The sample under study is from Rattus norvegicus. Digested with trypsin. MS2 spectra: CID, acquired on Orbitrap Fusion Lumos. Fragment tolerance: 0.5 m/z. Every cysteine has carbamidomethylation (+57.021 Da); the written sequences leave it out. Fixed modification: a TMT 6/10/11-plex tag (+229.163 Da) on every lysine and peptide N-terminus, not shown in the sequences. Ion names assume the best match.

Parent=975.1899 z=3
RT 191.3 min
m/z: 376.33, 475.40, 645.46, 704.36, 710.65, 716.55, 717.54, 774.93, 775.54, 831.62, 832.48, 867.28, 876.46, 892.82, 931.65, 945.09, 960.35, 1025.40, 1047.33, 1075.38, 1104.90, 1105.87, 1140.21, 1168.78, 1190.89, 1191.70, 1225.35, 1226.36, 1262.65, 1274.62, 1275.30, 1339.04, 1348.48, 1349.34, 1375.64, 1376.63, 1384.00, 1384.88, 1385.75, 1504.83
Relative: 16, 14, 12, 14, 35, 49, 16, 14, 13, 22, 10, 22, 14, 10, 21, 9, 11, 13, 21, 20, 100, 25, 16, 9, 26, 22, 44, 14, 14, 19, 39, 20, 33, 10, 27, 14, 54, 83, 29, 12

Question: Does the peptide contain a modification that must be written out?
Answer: No.

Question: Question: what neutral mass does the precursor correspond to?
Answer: Result 2922.548 Da; calc: (m/z − 1.00728) × 3.

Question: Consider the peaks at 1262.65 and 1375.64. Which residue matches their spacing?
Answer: Between the peaks lies a gap of 112.99, matching leucine or isoleucine (L/I), for which the residue mass is 113.08.

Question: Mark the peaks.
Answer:
376.33	y1 +K
475.40	y2 +V
645.46	y4 +GL
716.55	y5 +A
710.65	y9^2
774.93	y10^2 +E
867.28	y12^2 +AL
931.65	y13^2 +E
1075.38	y15^2 +TW
1190.89	y17^2 +CA
704.36	b4
876.46	b6 +AT
1262.65	b9 +WEA
1375.64	b10 +L
1504.83	b11 +E
1047.33	b14^2 +ACK
1104.90	b15^2 +D
1140.21	b16^2 +A
1168.78	b17^2 +G
1225.35	b18^2 +L
1274.62	b19^2 +V
831.62	y6 or y11^2
717.54	y5+i
1376.63	b10+i

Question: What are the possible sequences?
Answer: SNLCATWEALEACKDAGLVK
Reliability: confident, 99%

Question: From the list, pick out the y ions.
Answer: y1, y2, y4, y5, y9, y10, y12, y13, y15 and y17.

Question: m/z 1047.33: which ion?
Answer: That peak, m/z 1047.33, is b14^2: the first 14 residues (SNLCATWEALEACK), charge 2+.

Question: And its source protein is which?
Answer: Aldo-keto reductase family 1 member D1 (Akr1d1, P31210), residues 144 to 163.